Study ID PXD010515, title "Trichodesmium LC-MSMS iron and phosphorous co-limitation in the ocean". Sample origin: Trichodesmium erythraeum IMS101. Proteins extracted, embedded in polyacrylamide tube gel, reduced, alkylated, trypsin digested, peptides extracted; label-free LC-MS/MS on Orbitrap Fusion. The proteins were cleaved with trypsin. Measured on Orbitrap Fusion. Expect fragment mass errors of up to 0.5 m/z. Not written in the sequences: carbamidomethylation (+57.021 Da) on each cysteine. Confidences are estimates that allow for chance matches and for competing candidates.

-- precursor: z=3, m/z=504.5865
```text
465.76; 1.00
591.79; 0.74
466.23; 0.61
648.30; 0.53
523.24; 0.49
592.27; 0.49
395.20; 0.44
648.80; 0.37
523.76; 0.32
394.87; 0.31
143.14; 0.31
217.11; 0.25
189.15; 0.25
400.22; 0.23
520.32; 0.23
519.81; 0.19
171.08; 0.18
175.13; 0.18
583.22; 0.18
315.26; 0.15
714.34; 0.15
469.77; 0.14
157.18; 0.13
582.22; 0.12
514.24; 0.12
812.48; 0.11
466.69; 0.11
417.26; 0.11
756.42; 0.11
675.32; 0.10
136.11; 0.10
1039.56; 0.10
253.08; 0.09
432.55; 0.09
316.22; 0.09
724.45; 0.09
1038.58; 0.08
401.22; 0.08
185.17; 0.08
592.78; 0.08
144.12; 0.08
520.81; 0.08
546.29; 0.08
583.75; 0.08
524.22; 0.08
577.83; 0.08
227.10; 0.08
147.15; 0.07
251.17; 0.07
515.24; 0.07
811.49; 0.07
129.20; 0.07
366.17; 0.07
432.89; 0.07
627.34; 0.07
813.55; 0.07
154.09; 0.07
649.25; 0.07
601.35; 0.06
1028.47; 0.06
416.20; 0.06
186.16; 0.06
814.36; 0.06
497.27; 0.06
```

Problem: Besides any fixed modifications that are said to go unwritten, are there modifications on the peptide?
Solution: Nope.

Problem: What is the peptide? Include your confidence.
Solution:
  SELHDVREELER (very strong, 99%)

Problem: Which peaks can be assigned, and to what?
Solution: y1-H2O+ (157.18); y1+ (175.13); a2+ (189.15); b2+ (217.11); y9+++ (395.20); y3-NH3+ (400.22); y3-NH3+ iso1 (401.22); y6++ (416.20); y3+ (417.26); y7++ (465.76); y8-H2O++ (514.24); y8++ (523.24); y4+ (546.29); b5+ (582.22); y9++ (591.79); y10++ (648.30); y5+ (675.32); y8-NH3+ (1028.47)

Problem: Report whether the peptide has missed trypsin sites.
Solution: n = 1; after R7.

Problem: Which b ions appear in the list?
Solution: b2 and b5.

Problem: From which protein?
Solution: Chromosome segregation ATPase-like protein (Tery_1496, Q115P1), residues 28 to 39.

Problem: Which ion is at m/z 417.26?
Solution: The ion observed at m/z 417.26 is y3+. It represents the last 3 residues (LER), charge 1+.